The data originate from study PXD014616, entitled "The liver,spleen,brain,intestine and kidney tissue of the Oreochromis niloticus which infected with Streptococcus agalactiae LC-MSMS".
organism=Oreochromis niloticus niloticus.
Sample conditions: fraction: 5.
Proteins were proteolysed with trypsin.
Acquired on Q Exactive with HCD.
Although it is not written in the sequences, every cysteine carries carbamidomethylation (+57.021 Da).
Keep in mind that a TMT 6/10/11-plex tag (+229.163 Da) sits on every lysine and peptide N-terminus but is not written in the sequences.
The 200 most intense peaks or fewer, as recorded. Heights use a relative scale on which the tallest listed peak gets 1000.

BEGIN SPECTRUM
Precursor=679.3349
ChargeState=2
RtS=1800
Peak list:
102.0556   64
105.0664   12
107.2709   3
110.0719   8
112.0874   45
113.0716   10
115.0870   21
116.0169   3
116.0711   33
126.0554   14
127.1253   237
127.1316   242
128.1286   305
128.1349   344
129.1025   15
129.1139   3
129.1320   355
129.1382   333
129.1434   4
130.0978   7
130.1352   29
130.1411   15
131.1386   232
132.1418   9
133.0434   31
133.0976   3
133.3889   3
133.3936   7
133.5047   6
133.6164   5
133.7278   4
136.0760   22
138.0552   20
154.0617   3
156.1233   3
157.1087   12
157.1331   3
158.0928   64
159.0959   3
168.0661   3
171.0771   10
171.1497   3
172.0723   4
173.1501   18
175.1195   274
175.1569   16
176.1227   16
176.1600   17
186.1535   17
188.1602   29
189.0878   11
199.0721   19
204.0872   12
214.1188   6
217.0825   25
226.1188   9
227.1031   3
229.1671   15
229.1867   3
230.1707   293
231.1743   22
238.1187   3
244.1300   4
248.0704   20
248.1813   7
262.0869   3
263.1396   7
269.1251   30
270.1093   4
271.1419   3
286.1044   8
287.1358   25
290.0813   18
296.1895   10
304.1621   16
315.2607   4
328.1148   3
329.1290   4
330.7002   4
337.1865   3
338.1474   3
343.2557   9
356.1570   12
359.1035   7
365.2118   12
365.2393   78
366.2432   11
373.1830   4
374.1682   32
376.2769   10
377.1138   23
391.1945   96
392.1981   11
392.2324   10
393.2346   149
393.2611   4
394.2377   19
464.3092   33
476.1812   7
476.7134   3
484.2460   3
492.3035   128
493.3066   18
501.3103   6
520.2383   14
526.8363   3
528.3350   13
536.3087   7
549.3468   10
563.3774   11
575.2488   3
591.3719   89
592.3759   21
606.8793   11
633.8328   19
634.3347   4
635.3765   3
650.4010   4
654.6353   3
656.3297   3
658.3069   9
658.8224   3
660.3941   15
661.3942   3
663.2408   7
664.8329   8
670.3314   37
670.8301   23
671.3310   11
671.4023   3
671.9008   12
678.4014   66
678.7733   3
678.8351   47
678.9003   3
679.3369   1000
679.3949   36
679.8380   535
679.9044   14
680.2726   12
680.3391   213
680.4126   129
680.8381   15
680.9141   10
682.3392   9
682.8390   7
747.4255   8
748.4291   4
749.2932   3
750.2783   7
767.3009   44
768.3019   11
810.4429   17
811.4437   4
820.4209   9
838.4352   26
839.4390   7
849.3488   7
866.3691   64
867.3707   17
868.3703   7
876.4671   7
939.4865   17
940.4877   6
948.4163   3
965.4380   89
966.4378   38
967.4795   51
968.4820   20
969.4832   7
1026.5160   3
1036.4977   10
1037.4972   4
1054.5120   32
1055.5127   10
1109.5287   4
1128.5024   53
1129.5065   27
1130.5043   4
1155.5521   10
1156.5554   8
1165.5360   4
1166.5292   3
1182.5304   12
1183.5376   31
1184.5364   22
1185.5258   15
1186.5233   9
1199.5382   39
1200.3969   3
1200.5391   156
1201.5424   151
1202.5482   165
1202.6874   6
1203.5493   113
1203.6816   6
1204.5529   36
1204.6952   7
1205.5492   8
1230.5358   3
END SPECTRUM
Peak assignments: y1 (175.1195); y2 (304.1621); y3 (391.1945); y4 (520.2383); y6 (767.3009); y7 (866.3691); y8 (965.4380); b1 (393.2346); b2 (492.3035); b3 (591.3719); b5 (838.4352); b6 (967.4795); b7 (1054.5120); y1-H2O (157.1087); y1-NH3 (158.0928); y2-NH3 (287.1358); y3-H2O (373.1830); y3-NH3 (374.1682); y5-NH3 (663.2408); y6-H2O (749.2932); y6-NH3 (750.2783); y7-NH3 (849.3488); y8-NH3 (948.4163); b4-H2O (660.3941); b5-H2O (820.4209); b7-H2O (1036.4977); b8-H2O (1165.5360); a1 (365.2393); a2 (464.3092); a3 (563.3774); a5 (810.4429); a6 (939.4865); a7 (1026.5160); prec-H2O++ (670.3314); prec++ (679.3369); int ES-CO (189.0878); int ES-H2O (199.0721); int ES (217.0825); int SC (248.0704); int CE-CO (262.0869); int CE (290.0813); int SCE-H2O (359.1035); int SCE (377.1138); int VSCE (476.1812); immonium E (102.0556); immonium R-NH3 (112.0874); immonium R (129.1139); immonium C(cam) (133.0434); immonium Y (136.0760); tag ion (230.1707); reporter (127.1253); reporter (127.1316); reporter (128.1286); reporter (128.1349); reporter (129.1320); reporter (129.1382); reporter (129.1434); reporter (130.1352); reporter (130.1411); reporter (131.1386); reporter M+1 (132.1418); y1-NH3 M+1 (159.0959); y1 M+1 (176.1227); tag ion M+1 (231.1743); a1 M+1 (366.2432); y3 M+1 (392.1981); b1 M+1 (394.2377); b2 M+1 (493.3066); b3 M+1 (592.3759); b4-H2O M+1 (661.3942); prec-H2O++ M+1 (670.8301); prec-H2O++ M+2 (671.3310); prec++ M+1 (679.8380); prec++ M+2 (680.3391); prec++ M+3 (680.8381); y6 M+1 (768.3019); a5 M+1 (811.4437); b5 M+1 (839.4390); y7 M+1 (867.3707); y7 M+2 (868.3703); a6 M+1 (940.4877); y8 M+1 (966.4378); b6 M+1 (968.4820); b6 M+2 (969.4832); b7-H2O M+1 (1037.4972); b7 M+1 (1055.5127); b8-H2O M+1 (1166.5292)
Best hit: YVVSCESER
Est. probability: 0.99
PTMs: only the fixed ones; Molecular formula: C54[13C]4H93N14[15N]O20S; Monoisotopic mass: 1356.6547 Da; Precursor mass error: +0.4 ppm; Backbone bonds with an ion: 7 of 8; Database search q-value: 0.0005; Source protein: Tyrosine-protein phosphatase non-receptor type (PTPN6, A0A669EKV6); Species: Oreochromis niloticus; Precursor neutral mass: 1356.655 Da; Stretches of unproven order: S4-C5